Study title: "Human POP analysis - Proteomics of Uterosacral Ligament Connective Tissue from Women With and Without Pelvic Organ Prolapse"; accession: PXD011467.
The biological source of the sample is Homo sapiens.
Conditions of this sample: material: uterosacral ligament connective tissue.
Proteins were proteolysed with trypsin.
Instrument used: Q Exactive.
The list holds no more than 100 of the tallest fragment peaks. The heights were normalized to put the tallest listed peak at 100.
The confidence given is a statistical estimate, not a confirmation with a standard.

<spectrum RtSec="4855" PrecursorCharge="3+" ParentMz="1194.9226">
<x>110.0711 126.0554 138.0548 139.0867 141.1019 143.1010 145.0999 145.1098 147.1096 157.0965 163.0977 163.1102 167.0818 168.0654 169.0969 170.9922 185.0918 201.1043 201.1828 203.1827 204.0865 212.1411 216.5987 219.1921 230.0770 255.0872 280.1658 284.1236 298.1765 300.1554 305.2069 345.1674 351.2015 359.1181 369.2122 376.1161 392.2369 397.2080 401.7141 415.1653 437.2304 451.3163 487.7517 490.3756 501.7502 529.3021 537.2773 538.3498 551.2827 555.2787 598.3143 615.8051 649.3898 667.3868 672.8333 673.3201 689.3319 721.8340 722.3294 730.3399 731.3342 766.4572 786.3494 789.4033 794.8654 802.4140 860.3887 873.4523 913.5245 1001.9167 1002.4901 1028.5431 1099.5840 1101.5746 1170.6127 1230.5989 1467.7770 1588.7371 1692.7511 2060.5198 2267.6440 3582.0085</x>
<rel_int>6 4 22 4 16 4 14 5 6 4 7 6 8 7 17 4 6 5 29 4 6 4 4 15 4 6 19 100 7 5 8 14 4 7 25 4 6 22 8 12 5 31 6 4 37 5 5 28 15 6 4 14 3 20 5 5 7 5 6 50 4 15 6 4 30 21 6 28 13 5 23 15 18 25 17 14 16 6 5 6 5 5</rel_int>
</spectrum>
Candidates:
  (itraq8)-SHC(cam)IAEVENDEMPADLPSLAADFVESK(itraq8)	0.99
Calculated monoisotopic mass: 3581.7479 Da; Precursor mass error: -0.5 ppm; Intensity explained: 78%; Bonds covered: 21 of 26; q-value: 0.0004; Protein match: Albumin (ALB, P02768); Species: Homo sapiens; Precursor neutral mass: 3581.746 Da
Fragment matches:
110.0711  Imm-H
141.1019  int(PA-28)
157.0965  int(PS-28)
167.0818  int(PS-18)
169.0969  int(PA)
185.0918  int(PS)
230.0770  int(ND)
280.1658  int(LPS-18)
284.1236  int(PAD)
298.1765  int(LPS)
300.1554  int(AEV)
345.1674  b(3)(2+)
359.1181  int(END)
369.2122  int(PSLA)
376.1161  int(DEM)
392.2369  b(1)
397.2080  int(PADL)
401.7141  b(4)(2+)
415.1653  int(MPAD)
437.2304  b(5)(2+)
451.3163  y(1)
501.7502  b(6)(2+)
529.3021  b(2)
538.3498  y(2)
551.2827  b(7)(2+)
555.2787  int(PSLAAD)
615.8051  b(8)(2+)
649.3898  y(3)-18
667.3868  y(3)
672.8333  b(9)(2+)
689.3319  b(3)
721.8340  b(10)-17(2+)
722.3294  b(10)-17(2+)+i
730.3399  b(10)(2+)
766.4572  y(4)
786.3494  b(11)-17(2+)
794.8654  b(11)(2+)
802.4140  b(4)
860.3887  b(12)(2+)
873.4523  b(5)
913.5245  y(5)
1002.4901  b(6)
1028.5431  y(6)
1099.5840  y(7)
1101.5746  b(7)
1170.6127  y(8)
1230.5989  b(8)
1467.7770  y(11)
1588.7371  b(11)